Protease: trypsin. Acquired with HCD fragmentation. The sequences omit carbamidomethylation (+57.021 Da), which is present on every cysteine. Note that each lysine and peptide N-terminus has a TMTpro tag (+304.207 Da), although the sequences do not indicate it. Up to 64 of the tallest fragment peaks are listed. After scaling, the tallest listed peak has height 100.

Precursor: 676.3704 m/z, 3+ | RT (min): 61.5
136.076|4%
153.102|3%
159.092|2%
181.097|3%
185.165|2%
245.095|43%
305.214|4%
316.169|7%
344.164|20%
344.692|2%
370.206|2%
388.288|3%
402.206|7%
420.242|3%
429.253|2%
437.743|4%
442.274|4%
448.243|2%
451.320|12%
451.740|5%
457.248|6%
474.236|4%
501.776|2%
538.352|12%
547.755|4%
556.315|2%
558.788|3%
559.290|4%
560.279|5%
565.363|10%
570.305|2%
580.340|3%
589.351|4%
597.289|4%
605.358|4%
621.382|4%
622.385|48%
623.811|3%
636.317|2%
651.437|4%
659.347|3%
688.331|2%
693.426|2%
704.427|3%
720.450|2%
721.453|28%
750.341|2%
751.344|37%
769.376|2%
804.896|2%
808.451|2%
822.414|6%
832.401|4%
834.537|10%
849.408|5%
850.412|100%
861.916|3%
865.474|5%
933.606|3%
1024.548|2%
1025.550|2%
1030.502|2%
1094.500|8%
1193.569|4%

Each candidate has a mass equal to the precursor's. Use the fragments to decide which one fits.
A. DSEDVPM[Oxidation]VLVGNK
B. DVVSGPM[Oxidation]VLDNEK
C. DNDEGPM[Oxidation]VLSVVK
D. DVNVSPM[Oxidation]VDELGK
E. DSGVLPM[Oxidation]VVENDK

A. The counts of b and y ions that match are 13 for A, 2 for B, 2 for C, 2 for D and 2 for E.

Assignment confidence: very strong, 99%
Explained peaks: 451.320 (y1), 565.363 (y2), 622.385 (y3), 721.453 (y4), 834.537 (y5), 933.606 (y6), 589.351 (y8^2), 420.242 (b1), 636.317 (b3), 751.344 (b4), 850.412 (b5), 1094.500 (b7), 1193.569 (b8), 605.358 (y3-NH3), 704.427 (y4-NH3), 832.401 (b5-H2O), 1030.502 (b7-CH4SO), 822.414 (a5), 245.095 (internal-PM[Oxidation]), 344.164 (internal-VPM[Oxidation]), 457.248 (internal-PM[Oxidation]VL), 556.315 (internal-PM[Oxidation]VLV), 305.214 (tag ion)